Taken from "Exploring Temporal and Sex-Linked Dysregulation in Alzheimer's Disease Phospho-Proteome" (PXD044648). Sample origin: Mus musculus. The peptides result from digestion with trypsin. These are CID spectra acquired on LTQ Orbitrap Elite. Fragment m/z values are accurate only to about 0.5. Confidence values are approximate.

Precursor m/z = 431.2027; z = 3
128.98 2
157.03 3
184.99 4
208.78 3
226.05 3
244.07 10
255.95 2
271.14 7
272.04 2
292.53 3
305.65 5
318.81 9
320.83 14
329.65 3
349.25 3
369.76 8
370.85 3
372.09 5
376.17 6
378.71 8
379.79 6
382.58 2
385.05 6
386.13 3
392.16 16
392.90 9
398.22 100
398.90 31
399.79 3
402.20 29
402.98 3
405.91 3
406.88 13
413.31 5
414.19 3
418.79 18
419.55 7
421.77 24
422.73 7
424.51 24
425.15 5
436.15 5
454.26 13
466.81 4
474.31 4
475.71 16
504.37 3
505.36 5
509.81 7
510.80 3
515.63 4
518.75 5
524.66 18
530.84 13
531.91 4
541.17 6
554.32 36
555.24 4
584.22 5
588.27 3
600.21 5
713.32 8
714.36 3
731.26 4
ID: SPAEAKS(+79.97)PAEPK
Reliability: very high
Chemical formula: C52H87N14O22P
Explained intensity: 49%
Bonds covered: 9 of 11
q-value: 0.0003
From protein: Neurofilament heavy polypeptide (Nefh, P19246)
Order not shown by the fragments: A9-E10, P11-K12
Peaks accounted for:
* 184.99 = b2+
* 244.07 = y2+
* 385.05 = b4+
* 398.22 = p-H3PO4+++
* 402.20 = y11+++
* 418.79 = y7++
* 424.51 = b8++
* 454.26 = y8++
* 475.71 = b10-H3PO4++
* 518.75 = y9++
* 524.66 = b10++ or b11-H3PO4++
* 541.17 = y5+
* 554.32 = y10++
* 584.22 = b6+